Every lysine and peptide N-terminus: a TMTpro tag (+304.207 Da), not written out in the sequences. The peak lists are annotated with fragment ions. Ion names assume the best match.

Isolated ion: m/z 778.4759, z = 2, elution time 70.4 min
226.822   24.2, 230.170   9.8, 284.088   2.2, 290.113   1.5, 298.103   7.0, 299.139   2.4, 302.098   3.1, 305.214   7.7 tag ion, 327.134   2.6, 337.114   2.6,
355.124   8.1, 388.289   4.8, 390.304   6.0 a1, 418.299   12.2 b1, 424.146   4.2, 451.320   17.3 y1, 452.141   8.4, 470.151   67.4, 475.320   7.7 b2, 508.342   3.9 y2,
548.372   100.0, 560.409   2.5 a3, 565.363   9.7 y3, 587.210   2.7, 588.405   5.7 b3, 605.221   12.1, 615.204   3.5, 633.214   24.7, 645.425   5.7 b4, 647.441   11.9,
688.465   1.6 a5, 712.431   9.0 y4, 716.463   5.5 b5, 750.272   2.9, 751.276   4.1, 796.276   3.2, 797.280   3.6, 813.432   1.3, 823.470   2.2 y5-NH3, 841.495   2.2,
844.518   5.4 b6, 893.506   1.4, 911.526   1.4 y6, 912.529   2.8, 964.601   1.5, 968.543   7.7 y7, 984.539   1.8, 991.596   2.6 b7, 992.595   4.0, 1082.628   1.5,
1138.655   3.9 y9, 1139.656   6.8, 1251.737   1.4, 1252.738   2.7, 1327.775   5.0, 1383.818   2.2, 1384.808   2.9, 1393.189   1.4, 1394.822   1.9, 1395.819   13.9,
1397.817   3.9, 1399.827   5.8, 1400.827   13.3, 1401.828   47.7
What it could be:
* LGLGAQFGGK	99%
Formula: C59[13C]14H120N14[15N]4O18 | Error: -0.4 ppm | Share of listed intensity explained: 21% | Cleavages seen: 9 of 9 | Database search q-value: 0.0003 | Neutral mass: 1554.937 Da | Order not shown by the fragments: none

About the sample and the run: The proteins were cleaved with trypsin. For these measurements the instrument was Orbitrap Fusion Lumos.